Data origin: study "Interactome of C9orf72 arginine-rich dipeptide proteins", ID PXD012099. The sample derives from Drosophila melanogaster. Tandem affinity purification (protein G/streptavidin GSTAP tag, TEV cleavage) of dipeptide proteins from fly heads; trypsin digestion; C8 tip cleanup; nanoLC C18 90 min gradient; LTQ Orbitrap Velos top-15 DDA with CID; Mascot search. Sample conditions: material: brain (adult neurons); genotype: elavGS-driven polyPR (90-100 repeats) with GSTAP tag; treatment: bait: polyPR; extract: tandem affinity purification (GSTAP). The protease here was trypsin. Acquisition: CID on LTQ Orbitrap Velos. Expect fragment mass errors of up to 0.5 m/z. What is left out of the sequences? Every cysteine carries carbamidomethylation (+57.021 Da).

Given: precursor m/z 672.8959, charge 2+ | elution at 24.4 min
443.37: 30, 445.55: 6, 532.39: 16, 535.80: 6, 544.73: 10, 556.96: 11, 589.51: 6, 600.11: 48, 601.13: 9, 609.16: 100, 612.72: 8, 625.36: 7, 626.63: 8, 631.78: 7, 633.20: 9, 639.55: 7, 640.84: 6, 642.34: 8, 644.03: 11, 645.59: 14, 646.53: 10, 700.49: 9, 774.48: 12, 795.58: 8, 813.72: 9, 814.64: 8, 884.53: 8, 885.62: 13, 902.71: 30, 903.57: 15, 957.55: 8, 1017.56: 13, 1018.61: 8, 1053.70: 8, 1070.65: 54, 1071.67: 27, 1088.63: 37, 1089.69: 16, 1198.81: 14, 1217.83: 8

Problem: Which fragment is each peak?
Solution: 445.55 (y4) | 532.39 (y5) | 645.59 (y6) | 774.48 (y7) | 902.71 (y8) | 1017.56 (y9) | 1088.63 (y10) | 609.16 (y11 2+) | 443.37 (b4) | 700.49 (b6) | 813.72 (b7) | 957.55 (b9) | 1070.65 (b10) | 1198.81 (b11) | 884.53 (y8-H2O) | 885.62 (y8-NH3) | 795.58 (b7-H2O) | 1053.70 (b10-NH3) | 600.11 (b11 2+ or y11-H2O 2+) | 903.57 (y8 13C) | 1018.61 (y9 13C) | 1071.67 (b10 13C) | 1089.69 (y10 13C)

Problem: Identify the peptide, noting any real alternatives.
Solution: KKADQEISGLKK
Est. probability: 99%

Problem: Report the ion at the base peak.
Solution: The peak at m/z 609.16 comes from y11 2+, that is, the last 11 residues (KADQEISGLKK), charge 2+.